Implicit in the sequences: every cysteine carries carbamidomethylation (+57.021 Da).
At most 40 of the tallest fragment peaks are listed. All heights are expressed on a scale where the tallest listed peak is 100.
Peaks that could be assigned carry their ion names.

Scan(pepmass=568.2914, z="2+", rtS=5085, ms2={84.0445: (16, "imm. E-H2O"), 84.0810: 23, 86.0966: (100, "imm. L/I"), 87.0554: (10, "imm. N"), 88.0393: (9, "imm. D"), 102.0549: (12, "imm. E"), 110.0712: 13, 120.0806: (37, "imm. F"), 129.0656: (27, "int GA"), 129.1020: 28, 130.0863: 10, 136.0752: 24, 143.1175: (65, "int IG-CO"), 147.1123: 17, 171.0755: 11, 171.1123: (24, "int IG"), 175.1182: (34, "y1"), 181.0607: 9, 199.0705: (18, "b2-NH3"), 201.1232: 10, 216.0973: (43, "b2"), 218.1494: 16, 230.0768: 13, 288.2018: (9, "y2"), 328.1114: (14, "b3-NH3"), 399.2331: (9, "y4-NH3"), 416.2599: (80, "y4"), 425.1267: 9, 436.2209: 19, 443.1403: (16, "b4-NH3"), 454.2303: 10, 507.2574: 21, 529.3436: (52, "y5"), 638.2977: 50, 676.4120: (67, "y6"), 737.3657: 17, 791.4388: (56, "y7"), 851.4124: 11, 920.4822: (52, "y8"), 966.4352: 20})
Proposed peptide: TNEDFIGALR
Assignment confidence: very high, 99%
Modified residues: none
Molecular formula: C49H78N14O17
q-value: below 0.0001
Source protein: NPC1 (MEDL_44549, A0A8S3TDE6)
Species: Mytilus edulis
Measured neutral mass: 1134.568 Da

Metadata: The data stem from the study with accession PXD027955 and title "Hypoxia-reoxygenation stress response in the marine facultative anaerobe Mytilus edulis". Taxon: Mytilus edulis. The sample: material: digestive gland mitochondria; extract: phosphoprotein enrichment; treatment: hypoxia-reoxygenation (10 min anoxia, 15 min reoxygenation). Protease: trypsin. The mass spectrometer was Q Exactive.